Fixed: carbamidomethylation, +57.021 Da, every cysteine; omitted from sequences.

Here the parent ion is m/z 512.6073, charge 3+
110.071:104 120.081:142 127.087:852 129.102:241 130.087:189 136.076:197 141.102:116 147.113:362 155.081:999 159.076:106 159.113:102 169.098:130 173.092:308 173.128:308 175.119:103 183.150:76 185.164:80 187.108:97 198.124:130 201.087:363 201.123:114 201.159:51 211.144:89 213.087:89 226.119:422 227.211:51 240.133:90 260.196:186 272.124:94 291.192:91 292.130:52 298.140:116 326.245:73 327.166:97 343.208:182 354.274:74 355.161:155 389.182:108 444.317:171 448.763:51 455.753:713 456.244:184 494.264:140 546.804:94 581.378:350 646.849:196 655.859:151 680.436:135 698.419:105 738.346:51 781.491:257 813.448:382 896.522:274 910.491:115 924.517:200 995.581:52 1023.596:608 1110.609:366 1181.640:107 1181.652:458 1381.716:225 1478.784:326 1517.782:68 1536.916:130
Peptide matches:
1) GPAEAS[+27.9949]VDTVHAILK	0.90
Formula: C67H110N18O23; Intensity explained: 61%; Bond coverage: 12 of 14; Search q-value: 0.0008; Species: Arabidopsis thaliana; Residues whose order the peaks leave open: T9-V10, A12-I13
Matched peaks:
110.071 Imm-H
127.087 a2
129.102 y1-H2O
130.087 y1-NH3
141.102 internal PA-CO
147.113 y1
155.081 b2
169.098 internal PA
173.092 internal AE-CO
173.128 internal TV-CO
198.124 a3
201.087 internal AE
201.123 internal TV
226.119 b3
260.196 y2
272.124 internal AEA
291.192 y5²⁺
298.140 internal PAE
327.166 a4
355.161 b4
444.317 y4
448.763 y8²⁺
546.804 y10-H2O²⁺
581.378 y5
646.849 y12-H2O²⁺
781.491 y7
896.522 y8
995.581 y9
1110.609 y10
1181.652 y11
1478.784 y14

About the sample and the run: Taxon: Arabidopsis thaliana. Sample conditions: strain: Col-0; material: root; treatment: biotin 150 µM, 1 h; extract: streptavidin pull-down of biotinylated proteins. Proteins were subjected to digestion with trypsin. The instrument used was Q Exactive HF. Note that fragments of known charge are reported as if singly charged.